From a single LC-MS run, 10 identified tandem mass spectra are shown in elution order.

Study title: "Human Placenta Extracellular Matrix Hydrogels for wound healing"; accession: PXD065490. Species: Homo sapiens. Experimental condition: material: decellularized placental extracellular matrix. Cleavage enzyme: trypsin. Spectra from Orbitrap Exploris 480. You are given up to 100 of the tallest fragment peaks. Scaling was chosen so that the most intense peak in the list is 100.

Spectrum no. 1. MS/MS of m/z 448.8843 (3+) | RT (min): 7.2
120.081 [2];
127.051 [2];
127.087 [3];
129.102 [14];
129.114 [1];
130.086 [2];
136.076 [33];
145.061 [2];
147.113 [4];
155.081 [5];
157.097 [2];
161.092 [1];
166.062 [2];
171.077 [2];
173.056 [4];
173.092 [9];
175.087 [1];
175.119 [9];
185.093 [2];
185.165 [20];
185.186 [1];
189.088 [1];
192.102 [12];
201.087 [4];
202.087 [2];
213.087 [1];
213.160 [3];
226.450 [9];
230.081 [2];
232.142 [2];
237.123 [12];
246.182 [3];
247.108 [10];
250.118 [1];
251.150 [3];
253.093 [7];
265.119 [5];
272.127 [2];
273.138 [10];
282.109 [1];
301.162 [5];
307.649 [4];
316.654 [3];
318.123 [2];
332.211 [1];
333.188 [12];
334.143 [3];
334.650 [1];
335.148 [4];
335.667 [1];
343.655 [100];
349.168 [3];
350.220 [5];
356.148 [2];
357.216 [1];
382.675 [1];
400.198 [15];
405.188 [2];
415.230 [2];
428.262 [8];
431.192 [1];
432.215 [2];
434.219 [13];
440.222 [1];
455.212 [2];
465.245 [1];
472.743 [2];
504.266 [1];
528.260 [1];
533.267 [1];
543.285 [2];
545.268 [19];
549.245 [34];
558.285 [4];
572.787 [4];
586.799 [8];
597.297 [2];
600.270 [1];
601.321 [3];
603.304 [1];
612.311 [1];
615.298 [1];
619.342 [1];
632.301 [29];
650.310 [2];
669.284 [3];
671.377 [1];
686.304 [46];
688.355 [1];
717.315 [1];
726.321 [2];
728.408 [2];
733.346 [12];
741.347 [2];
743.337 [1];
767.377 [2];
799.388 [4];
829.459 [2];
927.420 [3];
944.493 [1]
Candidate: AEAEDTGKDPVGR [high, 90%]
Assignments: imm(R) at 129.11, a2 at 173.09, y1 at 175.12, b2 at 201.09, y2 at 232.14, b3 at 272.13, y8^2+ at 415.23, y4 at 428.26, y9^2+ at 472.74, y10-H2O^2+ at 528.26, y5 at 543.29, y11^2+ at 572.79, y6 at 671.38, y7 at 728.41, y8 at 829.46, y9 at 944.49

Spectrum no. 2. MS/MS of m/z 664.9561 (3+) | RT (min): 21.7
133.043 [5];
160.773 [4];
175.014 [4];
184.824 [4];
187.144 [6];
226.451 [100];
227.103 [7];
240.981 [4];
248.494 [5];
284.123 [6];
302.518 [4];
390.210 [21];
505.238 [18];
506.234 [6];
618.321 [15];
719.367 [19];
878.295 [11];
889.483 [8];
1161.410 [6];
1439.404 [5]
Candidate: GSFHC[Carbamidomethyl]EC[Carbamidomethyl]PEGLTLDGTGR [high, 90%]
Assignments: imm(C(cam)) at 133.04, internal PEG at 284.12, y4 at 390.21, y5 at 505.24, y6 at 618.32, y7 at 719.37, b7 at 878.30, y9 at 889.48, b10 at 1161.41

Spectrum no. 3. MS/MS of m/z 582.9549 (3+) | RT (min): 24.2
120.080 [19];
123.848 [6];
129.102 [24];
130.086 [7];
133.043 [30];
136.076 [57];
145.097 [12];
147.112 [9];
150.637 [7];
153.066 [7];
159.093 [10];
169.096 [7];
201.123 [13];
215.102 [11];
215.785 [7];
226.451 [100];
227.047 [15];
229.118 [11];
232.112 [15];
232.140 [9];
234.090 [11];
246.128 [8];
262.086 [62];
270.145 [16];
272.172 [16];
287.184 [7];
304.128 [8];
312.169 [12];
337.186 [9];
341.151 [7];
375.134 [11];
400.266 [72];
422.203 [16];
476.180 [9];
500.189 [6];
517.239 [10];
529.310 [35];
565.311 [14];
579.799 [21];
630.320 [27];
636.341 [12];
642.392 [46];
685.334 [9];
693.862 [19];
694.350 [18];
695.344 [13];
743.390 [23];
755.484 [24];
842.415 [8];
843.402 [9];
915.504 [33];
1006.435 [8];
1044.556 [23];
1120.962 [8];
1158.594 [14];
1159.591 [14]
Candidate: TC[Carbamidomethyl]VDINEC[Carbamidomethyl]LLEPRK [very high, 99%]
Assignments: y1-H2O at 129.10, y1-NH3 at 130.09, imm(C(cam)) at 133.04, y1 at 147.11, internal DI-CO at 201.12, internal VD at 215.10, internal DI at 229.12, a2 at 234.09, b2 at 262.09, internal C[Carbamidomethyl]VD at 375.13, y3 at 400.27, b4 at 476.18, y4 at 529.31, y9^2+ at 579.80, y10^2+ at 636.34, y5 at 642.39, y11-NH3^2+ at 685.33, y11^2+ at 693.86, y12^2+ at 743.39, y6 at 755.48, y7 at 915.50, y8 at 1044.56, y9 at 1158.59, y9 isotope at 1159.59

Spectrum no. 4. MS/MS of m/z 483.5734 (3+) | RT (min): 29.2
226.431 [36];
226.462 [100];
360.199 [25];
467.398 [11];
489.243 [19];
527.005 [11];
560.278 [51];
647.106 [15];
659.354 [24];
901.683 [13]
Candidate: ISEISMEVAEQGR [high, 90%]
Assignments: y3 at 360.20, y4 at 489.24, y5 at 560.28, y6 at 659.35

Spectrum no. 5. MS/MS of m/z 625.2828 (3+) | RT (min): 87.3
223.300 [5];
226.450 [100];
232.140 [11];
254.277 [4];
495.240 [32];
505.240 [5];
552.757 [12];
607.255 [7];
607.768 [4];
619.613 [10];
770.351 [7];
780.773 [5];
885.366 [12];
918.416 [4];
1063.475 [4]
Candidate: GPRGETGDDGRDGVGSEGR [high, 90%]
Assignments: y2 at 232.14, y10^2+ at 495.24, y5 at 505.24, y11^2+ at 552.76, b12^2+ at 607.26, prec-NH3^3+ at 619.61, b8 at 770.35, b9 at 885.37

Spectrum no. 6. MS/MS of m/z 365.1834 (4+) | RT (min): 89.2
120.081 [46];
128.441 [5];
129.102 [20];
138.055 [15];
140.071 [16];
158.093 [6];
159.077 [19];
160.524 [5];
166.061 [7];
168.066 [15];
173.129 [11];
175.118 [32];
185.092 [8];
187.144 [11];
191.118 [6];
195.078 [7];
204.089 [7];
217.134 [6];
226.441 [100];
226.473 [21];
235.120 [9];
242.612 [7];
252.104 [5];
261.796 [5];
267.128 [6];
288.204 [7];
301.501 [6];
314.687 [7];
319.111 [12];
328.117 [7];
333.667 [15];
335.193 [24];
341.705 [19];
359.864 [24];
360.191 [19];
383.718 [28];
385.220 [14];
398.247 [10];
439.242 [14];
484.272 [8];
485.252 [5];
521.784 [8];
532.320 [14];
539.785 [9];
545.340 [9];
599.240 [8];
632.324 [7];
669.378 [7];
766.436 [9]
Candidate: ETDAFQPHKQTR [high, 90%]
Assignments: imm(F) at 120.08, y1-NH3 at 158.09, y1 at 175.12, b3-H2O at 328.12, y5^2+ at 335.19, y6^2+ at 383.72, y4 at 532.32, y5 at 669.38, y6 at 766.44

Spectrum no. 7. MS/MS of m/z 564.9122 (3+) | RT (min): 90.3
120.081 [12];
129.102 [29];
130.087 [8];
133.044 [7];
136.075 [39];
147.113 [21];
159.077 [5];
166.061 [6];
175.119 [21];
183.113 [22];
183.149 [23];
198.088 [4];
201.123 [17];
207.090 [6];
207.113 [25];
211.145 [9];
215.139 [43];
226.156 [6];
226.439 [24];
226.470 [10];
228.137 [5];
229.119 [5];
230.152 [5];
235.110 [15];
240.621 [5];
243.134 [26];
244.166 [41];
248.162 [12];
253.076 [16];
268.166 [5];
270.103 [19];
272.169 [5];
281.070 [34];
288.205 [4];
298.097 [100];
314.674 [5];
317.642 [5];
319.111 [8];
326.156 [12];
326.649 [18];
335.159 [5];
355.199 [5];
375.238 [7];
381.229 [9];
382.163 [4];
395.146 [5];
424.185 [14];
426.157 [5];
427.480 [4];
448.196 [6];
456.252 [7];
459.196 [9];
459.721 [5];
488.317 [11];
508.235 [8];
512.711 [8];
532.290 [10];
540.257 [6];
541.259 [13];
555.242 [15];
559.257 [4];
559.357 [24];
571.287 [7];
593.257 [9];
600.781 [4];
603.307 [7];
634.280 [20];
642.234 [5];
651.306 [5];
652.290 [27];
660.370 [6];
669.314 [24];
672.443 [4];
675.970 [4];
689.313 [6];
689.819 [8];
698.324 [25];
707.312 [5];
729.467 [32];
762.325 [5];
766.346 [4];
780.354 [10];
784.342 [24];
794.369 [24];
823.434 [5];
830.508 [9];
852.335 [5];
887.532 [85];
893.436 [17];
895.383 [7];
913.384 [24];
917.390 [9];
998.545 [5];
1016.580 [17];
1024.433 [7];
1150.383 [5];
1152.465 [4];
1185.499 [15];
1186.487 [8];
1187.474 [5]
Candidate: C[Carbamidomethyl]HPLGSQEDQC[Carbamidomethyl]HPK [very high, 99%]
Assignments: y1-H2O at 129.10, y1-NH3 at 130.09, a1 at 133.04, y1 at 147.11, y2-H2O at 226.16, y2 at 244.17, internal PLG at 268.17, a2 at 270.10, b2 at 298.10, b6-H2O^2+ at 317.64, b6^2+ at 326.65, y5^2+ at 335.16, internal PLGS at 355.20, y3 at 381.23, b7-NH3^2+ at 382.16, b3 at 395.15, internal QC[Carbamidomethyl]H at 426.16, y7-H2O^2+ at 448.20, b4 at 508.24, b9^2+ at 512.71, y4 at 541.26, y10^2+ at 593.26, b6-H2O at 634.28, b6 at 652.29, y5 at 669.31, y12-H2O^2+ at 689.31, y12-NH3^2+ at 689.82, y12^2+ at 698.32, b7-H2O at 762.33, b7 at 780.35, y6 at 784.34, y7-H2O at 895.38, y7 at 913.38, b9 at 1024.43, b10 at 1152.47, y10 at 1185.50
Apparently also in the isolation window: LEGTGLALSLR, 2+, precursor 565.33. Ions: y1 at 175.12, b2 at 243.13, y2 at 288.21, y3 at 375.24, y4 at 488.32, y5 at 559.36, y6 at 672.44, y7 at 729.47, y8 at 830.51, y9 at 887.53, y10 at 1016.58

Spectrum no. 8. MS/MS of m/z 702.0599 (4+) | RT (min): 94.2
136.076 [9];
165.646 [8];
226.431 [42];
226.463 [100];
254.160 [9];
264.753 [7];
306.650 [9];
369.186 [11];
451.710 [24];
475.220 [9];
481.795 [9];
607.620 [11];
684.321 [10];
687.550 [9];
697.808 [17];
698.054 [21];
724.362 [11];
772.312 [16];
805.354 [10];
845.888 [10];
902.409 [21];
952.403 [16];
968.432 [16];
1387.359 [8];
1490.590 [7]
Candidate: RPDGEGC[Carbamidomethyl]VDENEC[Carbamidomethyl]RTKPGIC[Carbamidomethyl]ENGR [high, 90%]
Assignments: b2 at 254.16, b3 at 369.19, y8^2+ at 451.71, y4 at 475.22, prec-NH3^4+ at 697.81, prec-NH3^4+ isotope at 698.05, b7 at 772.31, y7 at 805.35, y14^2+ at 845.89, y8 at 902.41, b16^2+ at 952.40

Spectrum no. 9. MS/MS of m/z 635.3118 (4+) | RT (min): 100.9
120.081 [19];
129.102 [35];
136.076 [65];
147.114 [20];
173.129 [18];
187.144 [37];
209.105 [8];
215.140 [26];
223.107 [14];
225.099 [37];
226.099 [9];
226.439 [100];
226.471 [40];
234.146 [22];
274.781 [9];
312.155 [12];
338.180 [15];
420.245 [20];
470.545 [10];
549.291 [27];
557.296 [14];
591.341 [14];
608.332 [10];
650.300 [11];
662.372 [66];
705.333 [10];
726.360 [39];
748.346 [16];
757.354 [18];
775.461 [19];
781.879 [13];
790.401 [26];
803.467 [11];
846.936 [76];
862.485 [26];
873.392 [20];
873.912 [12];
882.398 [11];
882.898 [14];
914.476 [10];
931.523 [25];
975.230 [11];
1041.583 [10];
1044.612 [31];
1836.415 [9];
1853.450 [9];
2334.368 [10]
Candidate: C[Carbamidomethyl]IAHFC[Carbamidomethyl]EKPPSVSYSILESVSK [high, 90%]
Assignments: imm(F) at 120.08, y1-H2O at 129.10, imm(Y) at 136.08, y1 at 147.11, y2 at 234.15, y4 at 420.25, y5 at 549.29, y6 at 662.37, b12-NH3^2+ at 705.33, b13-H2O^2+ at 748.35, b13^2+ at 757.35, y7 at 775.46, y8 at 862.49, b15-H2O^2+ at 873.39, b15^2+ at 882.40, b15^2+ isotope at 882.90

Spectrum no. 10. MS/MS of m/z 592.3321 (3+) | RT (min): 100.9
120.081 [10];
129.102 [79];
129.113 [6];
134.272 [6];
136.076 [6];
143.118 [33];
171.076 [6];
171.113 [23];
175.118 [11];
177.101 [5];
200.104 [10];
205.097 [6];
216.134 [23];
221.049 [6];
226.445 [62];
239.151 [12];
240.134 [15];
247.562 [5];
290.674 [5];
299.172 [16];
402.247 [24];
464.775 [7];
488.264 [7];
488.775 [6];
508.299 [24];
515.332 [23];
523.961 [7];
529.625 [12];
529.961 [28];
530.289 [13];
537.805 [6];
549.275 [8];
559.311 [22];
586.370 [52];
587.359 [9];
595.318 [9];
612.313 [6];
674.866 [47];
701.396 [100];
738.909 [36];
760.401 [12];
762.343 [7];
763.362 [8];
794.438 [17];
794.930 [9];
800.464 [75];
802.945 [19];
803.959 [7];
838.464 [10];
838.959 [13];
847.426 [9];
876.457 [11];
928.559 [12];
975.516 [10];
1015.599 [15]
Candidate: VAQFLTVTVDLEQRR [high, 90%]
Assignments: imm(F) at 120.08, imm(R) at 129.11, a2 at 143.12, b2 at 171.11, y1 at 175.12, b3 at 299.17, y14^3+ at 559.31, y5 at 701.40, y12^2+ at 738.91, y13-NH3^2+ at 794.44, y13^2+ at 802.95, y14^2+ at 838.46, y14^2+ isotope at 838.96